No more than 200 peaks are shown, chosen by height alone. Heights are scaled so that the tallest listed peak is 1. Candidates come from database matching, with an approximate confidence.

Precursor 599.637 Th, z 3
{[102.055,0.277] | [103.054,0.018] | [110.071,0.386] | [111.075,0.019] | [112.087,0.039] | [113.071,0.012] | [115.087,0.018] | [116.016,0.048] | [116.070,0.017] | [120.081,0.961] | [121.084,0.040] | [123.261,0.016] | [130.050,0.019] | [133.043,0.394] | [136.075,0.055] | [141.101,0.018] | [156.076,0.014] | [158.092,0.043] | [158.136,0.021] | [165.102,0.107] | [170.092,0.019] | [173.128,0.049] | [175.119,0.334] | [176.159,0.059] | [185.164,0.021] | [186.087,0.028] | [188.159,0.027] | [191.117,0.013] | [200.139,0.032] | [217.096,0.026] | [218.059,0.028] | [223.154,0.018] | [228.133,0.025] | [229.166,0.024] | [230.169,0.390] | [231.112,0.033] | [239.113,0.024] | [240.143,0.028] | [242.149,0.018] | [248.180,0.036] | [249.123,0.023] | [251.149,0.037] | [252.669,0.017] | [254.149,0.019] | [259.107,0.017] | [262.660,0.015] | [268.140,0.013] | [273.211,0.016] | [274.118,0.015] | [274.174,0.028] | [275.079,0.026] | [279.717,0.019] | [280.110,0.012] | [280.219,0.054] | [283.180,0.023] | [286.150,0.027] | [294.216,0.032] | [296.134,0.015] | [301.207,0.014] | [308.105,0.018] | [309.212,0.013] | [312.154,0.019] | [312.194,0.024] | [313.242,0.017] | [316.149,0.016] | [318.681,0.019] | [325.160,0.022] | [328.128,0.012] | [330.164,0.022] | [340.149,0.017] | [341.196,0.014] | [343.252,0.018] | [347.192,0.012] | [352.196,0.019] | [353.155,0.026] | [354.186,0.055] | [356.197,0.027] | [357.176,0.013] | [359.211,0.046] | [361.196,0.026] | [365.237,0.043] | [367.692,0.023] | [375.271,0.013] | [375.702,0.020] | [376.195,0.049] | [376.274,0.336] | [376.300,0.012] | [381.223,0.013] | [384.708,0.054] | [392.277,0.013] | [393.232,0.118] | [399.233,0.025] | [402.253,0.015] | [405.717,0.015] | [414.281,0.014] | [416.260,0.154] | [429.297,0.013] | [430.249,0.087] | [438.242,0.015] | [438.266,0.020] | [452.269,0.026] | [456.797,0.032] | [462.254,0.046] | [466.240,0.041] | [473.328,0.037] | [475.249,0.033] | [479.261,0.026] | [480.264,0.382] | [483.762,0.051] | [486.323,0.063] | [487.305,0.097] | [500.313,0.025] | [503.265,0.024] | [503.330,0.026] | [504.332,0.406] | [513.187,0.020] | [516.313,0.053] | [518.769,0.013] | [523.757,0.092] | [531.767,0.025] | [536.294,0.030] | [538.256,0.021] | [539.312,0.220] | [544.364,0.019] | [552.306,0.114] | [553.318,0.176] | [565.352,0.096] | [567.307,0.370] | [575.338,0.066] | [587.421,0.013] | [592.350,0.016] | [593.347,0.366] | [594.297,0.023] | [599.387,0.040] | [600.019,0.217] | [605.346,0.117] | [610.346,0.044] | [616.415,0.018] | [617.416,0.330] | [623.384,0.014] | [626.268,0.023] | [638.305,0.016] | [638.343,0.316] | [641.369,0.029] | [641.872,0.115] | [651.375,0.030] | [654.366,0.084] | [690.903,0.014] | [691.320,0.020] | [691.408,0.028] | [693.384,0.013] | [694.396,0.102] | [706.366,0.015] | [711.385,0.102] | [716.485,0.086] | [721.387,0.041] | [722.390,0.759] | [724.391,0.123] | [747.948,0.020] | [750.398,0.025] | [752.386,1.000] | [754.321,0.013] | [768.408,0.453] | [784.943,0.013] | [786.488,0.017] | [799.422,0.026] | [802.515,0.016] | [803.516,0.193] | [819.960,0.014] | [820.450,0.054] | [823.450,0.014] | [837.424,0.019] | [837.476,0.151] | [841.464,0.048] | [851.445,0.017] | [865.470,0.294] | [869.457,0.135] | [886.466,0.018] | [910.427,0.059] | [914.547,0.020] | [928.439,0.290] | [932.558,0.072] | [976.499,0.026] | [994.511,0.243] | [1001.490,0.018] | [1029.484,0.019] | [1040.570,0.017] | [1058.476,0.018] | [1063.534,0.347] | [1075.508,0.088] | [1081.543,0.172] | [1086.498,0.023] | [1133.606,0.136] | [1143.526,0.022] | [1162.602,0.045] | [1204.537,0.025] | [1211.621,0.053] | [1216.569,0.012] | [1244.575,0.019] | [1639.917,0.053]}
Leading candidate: (tmt)-YSIEFC(cam)GGTHLQR
Confidence: 0.99
Alternatives: n/a
Molecular formula: C76[13C]4H122N21[15N]O23S | Intensity explained: 45% | Bond coverage: 11 of 12 | Taxon: Nematostella vectensis | Observed mass: 1795.889 Da | Order not fixed by the main ion series: L11-Q12
Annotated peaks:
102.055 imm E
110.071 imm H
111.075 imm H iso1
112.087 imm R-NH3
120.081 imm F
121.084 imm F iso1
133.043 imm C(cam)
136.075 imm Y
158.092 y1-NH3
175.119 y1
230.169 tag ion
275.079 internal C(cam)GG
286.150 y2-NH3
296.134 internal GTH
312.154 internal SIE-H2O
318.681 y5-H2O(2+)
330.164 internal SIE
347.192 y6-H2O(2+)
352.196 internal THL
353.155 internal GGTH
356.197 y6(2+)
365.237 a1
375.702 y7-H2O(2+)
376.195 y7-NH3(2+)
384.708 y7(2+)
393.232 b1
399.233 y3-NH3
416.260 y3
452.269 a2
462.254 b2-H2O
480.264 b2
536.294 y4-NH3
538.256 y9(2+)
553.318 y4
565.352 a3
575.338 b3-H2O
593.347 b3
654.366 y5
691.320 b10(2+)
694.396 a4
711.385 y6
722.390 b4
750.398 y7-H2O
768.408 y7
841.464 a5
851.445 b5-H2O
869.457 b5
910.427 y8-H2O
928.439 y8
1001.490 a6
1029.484 b6
1058.476 y9-NH3
1075.508 y9
1143.526 b8
1244.575 b9

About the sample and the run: Sample origin: Nematostella vectensis. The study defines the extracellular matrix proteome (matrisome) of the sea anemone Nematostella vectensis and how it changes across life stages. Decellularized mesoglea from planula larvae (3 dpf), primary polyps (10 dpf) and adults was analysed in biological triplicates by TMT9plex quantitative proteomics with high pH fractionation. Sample conditions: material: decellularized mesoglea (extracellular matrix). Proteolysis was carried out with trypsin. Acquisition was done on Q Exactive.